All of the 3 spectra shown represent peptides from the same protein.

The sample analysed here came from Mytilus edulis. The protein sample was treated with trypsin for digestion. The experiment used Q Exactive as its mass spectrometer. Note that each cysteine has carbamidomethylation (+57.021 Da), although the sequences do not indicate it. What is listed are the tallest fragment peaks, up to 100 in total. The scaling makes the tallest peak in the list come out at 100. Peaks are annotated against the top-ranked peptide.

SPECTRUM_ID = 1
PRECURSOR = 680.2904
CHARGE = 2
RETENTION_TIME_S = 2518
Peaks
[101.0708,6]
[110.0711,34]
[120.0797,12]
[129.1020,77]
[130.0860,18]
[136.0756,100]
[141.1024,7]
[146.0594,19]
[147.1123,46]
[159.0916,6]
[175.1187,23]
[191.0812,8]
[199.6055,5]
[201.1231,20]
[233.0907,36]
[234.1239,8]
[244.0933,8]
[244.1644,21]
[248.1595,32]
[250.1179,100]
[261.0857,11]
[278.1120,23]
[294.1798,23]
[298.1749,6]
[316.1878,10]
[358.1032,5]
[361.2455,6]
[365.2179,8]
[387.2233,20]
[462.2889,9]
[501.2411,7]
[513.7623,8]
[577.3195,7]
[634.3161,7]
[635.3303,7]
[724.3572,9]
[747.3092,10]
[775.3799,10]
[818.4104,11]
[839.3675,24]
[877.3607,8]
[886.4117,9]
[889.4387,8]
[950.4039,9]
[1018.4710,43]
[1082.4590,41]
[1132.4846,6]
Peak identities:
y1 +K	147.11
y2 +T	248.16
y3 +L	361.25
y4 +T	462.29
y5 +D	577.32
y6 +M(ox)	724.36
y7 +D	839.37
y9 +DQ	1082.46
b2 +NY	278.11
y1-H2O	129.10
y1-NH3	130.09
y7-CH4SO	775.38
y8-NH3	950.40
y9-CH4SO	1018.47
b2-NH3	261.09
a2	250.12
internal-DQ	244.09
internal-TLT-H2O	298.17
internal-TLT	316.19
imm. Q	101.07
imm. Y	136.08
Possible peptides:
  NYDQDM(ox)DTLTK, confident, 99%

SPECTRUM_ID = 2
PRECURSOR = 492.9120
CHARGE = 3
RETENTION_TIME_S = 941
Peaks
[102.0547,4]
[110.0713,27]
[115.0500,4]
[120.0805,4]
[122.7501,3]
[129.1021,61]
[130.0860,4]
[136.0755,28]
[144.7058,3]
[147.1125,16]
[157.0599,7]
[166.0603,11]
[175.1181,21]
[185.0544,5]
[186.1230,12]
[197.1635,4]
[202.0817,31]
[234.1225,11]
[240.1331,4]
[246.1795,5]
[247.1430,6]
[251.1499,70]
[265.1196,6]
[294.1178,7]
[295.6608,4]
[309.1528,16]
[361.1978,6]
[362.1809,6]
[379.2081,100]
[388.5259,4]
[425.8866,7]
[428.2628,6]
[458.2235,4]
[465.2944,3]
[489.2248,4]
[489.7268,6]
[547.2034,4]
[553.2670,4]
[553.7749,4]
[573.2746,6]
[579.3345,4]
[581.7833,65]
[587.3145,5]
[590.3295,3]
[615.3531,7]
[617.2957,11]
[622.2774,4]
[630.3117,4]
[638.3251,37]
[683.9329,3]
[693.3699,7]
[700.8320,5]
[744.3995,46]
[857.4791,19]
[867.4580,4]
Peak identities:
y1 +R	175.12
y4 2+ +MQR	295.66
y7 2+ +EEE	489.22
y8 2+ +K	553.27
y9 2+ +G	581.78
y10 2+ +L	638.33
y10 3+	425.89
b2 +SN	202.08
y9-NH3 2+	573.27
b2-NH3	185.05
imm. E	102.05
Possible peptides:
  SNLGKEEEMQRR, confident, 99%

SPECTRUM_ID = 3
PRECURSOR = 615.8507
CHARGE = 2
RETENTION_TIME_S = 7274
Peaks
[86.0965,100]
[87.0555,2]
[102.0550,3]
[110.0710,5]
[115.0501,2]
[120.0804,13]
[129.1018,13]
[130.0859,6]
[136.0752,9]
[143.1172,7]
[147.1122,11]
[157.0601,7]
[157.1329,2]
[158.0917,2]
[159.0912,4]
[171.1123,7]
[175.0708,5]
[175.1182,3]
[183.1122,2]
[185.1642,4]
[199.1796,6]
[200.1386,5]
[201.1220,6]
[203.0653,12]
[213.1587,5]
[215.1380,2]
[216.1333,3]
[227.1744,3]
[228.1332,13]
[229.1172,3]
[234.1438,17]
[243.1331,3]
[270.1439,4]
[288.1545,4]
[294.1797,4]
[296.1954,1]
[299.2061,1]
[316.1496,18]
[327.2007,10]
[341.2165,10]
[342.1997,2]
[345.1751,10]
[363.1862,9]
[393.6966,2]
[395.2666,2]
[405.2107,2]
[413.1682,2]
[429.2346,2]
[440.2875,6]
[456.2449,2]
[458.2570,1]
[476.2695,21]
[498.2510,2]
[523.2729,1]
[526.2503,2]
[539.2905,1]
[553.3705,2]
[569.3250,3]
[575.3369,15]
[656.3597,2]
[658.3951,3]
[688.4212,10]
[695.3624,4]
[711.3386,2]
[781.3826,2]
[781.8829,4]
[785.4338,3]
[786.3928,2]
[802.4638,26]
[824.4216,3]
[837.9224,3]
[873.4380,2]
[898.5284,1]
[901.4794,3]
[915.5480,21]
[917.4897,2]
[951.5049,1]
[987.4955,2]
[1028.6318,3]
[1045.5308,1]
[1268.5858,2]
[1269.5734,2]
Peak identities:
y1 +K	147.11
y2 +S	234.14
y3 +E	363.19
y4 +L	476.27
y5 +V	575.34
y6 +L	688.42
y7 +N	802.46
y8 +L	915.55
y9 +I	1028.63
b2 +SD	203.07
b3 +I	316.15
b4 +L	429.23
b6 +NL	656.36
y1-H2O	129.10
y1-NH3	130.09
y2-H2O	216.13
y3-H2O	345.18
y4-H2O	458.26
y7-NH3	785.43
y8-NH3	898.53
b5-NH3	526.25
a2	175.07
a3	288.15
internal-LV-CO	185.16
internal-IL-CO	199.18
internal-LN-CO	200.14
internal-DI-CO	201.12
internal-LV	213.16
internal-LE-CO	215.14
internal-IL	227.17
internal-LN	228.13
internal-DI	229.12
internal-LE	243.13
internal-NLV	327.20
internal-ILN	341.22
internal-DIL	342.20
internal-LNLV	440.29
internal-DILN	456.24
imm. L/I	86.10
imm. N	87.06
imm. E	102.06
Possible peptides:
  SDILNLVLESK, confident, 99%

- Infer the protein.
  SLK (MEDL_49682, A0A8S3U181).